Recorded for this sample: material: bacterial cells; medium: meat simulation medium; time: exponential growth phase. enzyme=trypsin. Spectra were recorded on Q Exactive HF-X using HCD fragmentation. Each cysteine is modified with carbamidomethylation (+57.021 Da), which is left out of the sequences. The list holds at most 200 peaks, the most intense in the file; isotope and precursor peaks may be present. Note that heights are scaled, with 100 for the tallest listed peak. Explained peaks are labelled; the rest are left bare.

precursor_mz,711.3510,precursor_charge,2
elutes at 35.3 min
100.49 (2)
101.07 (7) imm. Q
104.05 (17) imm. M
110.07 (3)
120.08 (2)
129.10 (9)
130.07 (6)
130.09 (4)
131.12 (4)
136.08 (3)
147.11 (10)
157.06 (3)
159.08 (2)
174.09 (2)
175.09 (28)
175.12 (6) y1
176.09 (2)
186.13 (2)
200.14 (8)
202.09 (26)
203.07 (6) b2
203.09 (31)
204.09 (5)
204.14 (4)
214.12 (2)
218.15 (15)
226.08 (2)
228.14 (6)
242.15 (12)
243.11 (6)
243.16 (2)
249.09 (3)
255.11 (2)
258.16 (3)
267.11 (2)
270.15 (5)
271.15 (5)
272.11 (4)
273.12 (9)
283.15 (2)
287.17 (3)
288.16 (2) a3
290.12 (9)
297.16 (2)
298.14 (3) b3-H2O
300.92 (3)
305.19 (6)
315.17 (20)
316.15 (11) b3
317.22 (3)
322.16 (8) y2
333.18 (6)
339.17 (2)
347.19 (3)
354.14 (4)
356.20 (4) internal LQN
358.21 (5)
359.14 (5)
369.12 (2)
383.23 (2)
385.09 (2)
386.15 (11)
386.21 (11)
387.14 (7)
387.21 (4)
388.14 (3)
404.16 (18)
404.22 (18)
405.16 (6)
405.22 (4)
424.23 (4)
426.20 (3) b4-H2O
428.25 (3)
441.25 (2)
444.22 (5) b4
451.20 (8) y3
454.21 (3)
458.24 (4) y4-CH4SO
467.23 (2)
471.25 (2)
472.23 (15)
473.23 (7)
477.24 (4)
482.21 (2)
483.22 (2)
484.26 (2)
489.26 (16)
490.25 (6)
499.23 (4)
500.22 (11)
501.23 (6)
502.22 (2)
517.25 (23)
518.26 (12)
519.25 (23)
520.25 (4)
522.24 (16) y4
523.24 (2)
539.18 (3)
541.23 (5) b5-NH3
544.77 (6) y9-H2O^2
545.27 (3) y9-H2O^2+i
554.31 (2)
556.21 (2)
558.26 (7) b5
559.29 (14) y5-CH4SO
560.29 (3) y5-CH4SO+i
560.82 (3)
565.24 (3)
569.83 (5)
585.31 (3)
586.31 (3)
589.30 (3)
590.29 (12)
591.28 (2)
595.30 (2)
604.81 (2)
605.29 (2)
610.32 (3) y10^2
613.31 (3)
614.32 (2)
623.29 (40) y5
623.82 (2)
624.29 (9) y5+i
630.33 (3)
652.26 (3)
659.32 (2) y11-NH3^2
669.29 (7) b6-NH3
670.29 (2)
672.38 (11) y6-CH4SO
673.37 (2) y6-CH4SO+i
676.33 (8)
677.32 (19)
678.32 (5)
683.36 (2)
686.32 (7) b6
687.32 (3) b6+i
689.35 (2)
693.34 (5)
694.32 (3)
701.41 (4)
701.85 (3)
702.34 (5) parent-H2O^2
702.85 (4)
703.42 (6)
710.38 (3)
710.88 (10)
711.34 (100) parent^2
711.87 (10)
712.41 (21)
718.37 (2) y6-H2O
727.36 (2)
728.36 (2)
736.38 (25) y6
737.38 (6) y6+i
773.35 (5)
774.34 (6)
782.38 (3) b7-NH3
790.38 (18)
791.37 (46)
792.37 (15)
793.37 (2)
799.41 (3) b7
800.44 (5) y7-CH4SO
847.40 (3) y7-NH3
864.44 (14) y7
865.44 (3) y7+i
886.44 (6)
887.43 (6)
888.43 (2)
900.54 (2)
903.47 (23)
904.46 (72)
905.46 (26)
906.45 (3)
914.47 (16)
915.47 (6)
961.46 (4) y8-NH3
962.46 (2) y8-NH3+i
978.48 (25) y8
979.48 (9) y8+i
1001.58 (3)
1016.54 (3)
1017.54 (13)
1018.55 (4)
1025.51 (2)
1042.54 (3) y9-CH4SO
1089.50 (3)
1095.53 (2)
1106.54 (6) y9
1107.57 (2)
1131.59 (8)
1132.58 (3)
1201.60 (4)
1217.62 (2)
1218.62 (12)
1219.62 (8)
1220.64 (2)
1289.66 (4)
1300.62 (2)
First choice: SDLQNQITAEM[Oxidation]R, 99%
Modifications: oxidation on M11
Error: +18.1 ppm
Backbone bonds with an ion: 10 of 11
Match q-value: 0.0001
Protein: NH(3)-dependent NAD(+) synthetase (nadE, A0A7Z8D0T2)
Location: 2-13
Species: Carnobacterium divergens